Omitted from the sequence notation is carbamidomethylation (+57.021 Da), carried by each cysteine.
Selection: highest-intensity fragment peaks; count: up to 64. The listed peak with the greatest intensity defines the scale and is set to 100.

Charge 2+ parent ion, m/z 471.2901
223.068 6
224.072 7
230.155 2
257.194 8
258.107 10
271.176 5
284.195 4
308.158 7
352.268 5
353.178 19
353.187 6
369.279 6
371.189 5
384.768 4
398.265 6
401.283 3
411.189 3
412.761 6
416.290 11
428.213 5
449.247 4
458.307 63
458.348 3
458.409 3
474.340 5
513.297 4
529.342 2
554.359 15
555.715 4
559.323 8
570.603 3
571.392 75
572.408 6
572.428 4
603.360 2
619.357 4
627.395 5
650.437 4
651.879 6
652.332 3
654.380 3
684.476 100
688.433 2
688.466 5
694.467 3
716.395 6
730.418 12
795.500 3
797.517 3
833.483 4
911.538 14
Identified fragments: y3 +ILR at 401.28 | y4 +G at 458.31 | y5 +I at 571.39 | y6 +I at 684.48 | b2 +EQ at 258.11 | b3 +I at 371.19 | b6 +IGI at 654.38 | y2-NH3 at 271.18 | y5-NH3 at 554.36 | y7-NH3 at 795.50 | b3-H2O at 353.18 | int(IIG) at 284.20
Candidates:
- EQIIGILR - 99%
Formula: C42H76N12O12 | Matched intensity: 60% | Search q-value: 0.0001 | Neutral mass: 940.566 Da | Residues the ladder does not order: E1-Q2, L7-R8

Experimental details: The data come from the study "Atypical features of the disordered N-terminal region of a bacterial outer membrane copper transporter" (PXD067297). Material from Caulobacter vibrioides NA1000 was analysed. Sample conditions: strain: NA1000; medium: PYE. Protease: trypsin. The instrument used was timsTOF Pro.